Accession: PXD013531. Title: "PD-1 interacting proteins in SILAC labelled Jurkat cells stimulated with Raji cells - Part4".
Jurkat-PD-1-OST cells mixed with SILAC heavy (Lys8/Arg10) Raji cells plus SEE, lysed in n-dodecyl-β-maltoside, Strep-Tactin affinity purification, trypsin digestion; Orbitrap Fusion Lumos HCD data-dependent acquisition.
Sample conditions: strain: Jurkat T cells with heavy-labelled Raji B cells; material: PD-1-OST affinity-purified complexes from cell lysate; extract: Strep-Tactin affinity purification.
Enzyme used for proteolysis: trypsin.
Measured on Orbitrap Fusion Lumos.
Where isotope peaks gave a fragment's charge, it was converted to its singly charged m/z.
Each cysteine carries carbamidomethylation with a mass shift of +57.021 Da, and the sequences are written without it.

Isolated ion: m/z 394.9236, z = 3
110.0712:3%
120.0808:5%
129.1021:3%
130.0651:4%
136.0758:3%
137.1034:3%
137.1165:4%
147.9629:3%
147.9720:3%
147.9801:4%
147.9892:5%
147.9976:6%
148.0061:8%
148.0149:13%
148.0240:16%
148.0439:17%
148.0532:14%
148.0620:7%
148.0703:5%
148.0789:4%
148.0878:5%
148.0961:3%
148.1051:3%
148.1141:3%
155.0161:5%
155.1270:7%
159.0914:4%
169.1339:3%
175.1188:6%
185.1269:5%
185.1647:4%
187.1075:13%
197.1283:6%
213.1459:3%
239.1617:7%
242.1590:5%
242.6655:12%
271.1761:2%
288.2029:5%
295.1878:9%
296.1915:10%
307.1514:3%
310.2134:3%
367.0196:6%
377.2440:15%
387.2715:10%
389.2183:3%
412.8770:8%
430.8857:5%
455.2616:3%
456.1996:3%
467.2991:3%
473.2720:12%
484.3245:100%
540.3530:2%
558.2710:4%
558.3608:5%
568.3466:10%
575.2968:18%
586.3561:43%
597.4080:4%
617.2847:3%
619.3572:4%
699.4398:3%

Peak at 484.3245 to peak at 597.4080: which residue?
Gap: 113.0835 | Match: leucine or isoleucine (L/I) | Residue mass: 113.0841

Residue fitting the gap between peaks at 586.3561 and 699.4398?
The distance between the peaks is 113.0837, which fits the residue mass of leucine or isoleucine (L/I), 113.0841.

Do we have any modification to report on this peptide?
Nope.

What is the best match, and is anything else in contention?
KGVTSILPVLR, 99%

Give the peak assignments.
internal PV-CO	169.1339
y1	175.1188
internal PV	197.1283
y4++	242.6655
y2-NH3	271.1761
y2	288.2029
internal LPV	310.2134
y3	387.2715
b5-H2O	455.2616
y4-NH3	467.2991
b5	473.2720
y4	484.3245
a6	558.3608
b6-H2O	568.3466
b6	586.3561
y5	597.4080
b7	699.4398

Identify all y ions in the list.
y1, y2, y3, y4 and y5.

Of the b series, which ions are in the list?
b5, b6 and b7.